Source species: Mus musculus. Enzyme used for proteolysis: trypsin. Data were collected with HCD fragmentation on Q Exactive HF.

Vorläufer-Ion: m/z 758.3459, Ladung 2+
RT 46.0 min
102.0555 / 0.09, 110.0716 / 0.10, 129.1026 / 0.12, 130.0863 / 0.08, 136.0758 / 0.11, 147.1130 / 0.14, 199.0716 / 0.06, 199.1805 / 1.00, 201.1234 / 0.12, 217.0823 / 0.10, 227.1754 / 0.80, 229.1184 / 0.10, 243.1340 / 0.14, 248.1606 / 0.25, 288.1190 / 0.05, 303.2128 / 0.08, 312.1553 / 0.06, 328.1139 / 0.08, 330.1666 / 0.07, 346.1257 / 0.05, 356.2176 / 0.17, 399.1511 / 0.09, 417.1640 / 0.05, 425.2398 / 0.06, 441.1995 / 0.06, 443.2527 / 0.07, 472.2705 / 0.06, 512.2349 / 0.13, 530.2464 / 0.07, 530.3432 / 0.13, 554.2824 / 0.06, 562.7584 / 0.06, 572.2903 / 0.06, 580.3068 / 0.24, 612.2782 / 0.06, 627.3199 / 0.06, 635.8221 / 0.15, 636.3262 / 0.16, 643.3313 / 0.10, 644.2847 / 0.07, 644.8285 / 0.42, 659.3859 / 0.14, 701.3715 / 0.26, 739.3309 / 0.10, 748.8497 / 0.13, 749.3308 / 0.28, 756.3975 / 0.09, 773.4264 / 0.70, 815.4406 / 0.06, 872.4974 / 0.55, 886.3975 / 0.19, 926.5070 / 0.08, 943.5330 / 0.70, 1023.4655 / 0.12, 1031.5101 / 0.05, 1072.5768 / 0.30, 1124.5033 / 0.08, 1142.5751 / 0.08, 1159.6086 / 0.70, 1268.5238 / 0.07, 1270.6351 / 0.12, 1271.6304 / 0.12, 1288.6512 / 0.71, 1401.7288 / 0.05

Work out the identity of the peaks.
147.1130: y1 +K, 248.1606: y2 +T, 739.3309: y7, 886.3975: y8 +F, 1023.4655: y9 +H, 512.2349: y9++, 1124.5033: y10 +T, 562.7584: y10++, 644.2847: y11++ +Y, 229.1184: b2 +EV, 1268.5238: b11, 129.1026: y1-H2O, 130.0863: y1-NH3, 612.2782: b5-H2O, 102.0555: a1, 201.1234: a2, 749.3308: precursor-H2O++, 110.0716: imm. H, 136.0758: imm. Y

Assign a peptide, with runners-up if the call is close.
EVYTHFTCATDTK
Posterior probability: 0.99
Further peaks fit a co-eluting peptide: LLESEAVNENLRK/2 at m/z 757.91, with 227.1754: b2, 303.2128: y2, 356.2176: b3, 443.2527: b4, 530.3432: y4, 572.2903: b5, 643.3313: b6, 659.3859: y5, 773.4264: y6, 872.4974: y7, 943.5330: y8, 1072.5768: y9, 1159.6086: y10, 1288.6512: y11, 1401.7288: y12